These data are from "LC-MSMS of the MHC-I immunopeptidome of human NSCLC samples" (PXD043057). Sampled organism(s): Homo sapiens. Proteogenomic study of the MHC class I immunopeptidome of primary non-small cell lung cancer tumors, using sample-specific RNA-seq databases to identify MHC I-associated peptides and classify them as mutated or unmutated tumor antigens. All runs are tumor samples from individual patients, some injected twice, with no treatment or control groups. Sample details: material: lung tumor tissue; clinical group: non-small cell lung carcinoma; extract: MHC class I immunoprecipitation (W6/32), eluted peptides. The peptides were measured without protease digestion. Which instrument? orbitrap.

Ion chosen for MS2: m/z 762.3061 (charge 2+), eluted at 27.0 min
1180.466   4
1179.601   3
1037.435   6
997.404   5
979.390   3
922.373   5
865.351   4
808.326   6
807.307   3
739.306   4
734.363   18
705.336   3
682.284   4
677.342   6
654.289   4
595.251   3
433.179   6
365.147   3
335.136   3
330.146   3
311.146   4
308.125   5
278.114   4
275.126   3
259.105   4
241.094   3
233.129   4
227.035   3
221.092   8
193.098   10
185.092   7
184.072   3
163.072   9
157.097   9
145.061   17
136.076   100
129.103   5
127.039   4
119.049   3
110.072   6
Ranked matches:
1) SPYGGGYGSGGGSGGYGS | high
Mods: none; Monoisotopic mass: 1522.5961 Da; Bonds covered: 5 of 17; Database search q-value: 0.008; Species: Homo sapiens
Labelled peaks:
1180.466   4 (b15-H2O)
1179.601   3 (?)
1037.435   6 (?)
997.404   5 (b12)
979.390   3 (b12-H2O)
922.373   5 (b11-H2O)
865.351   4 (b10-H2O)
808.326   6 (b9-H2O)
807.307   3 (?)
739.306   4 (b8)
734.363   18 (?)
705.336   3 (?)
682.284   4 (b7)
677.342   6 (?)
654.289   4 (a7)
595.251   3 (int PYGGGY)
433.179   6 (?)
365.147   3 (y4-H2O)
335.136   3 (int YGGG)
330.146   3 (b3-H2O)
311.146   4 (?)
308.125   5 (y3-H2O)
278.114   4 (int YGG)
275.126   3 (?)
259.105   4 (int GSGG)
241.094   3 (?)
233.129   4 (?)
227.035   3 (?)
221.092   8 (int YG)
193.098   10 (int YG-CO)
185.092   7 (b2)
184.072   3 (?)
163.072   9 (y2)
157.097   9 (a2)
145.061   17 (y2-H2O)
136.076   100 (Y immonium)
129.103   5 (?)
127.039   4 (?)
119.049   3 (?)
110.072   6 (?)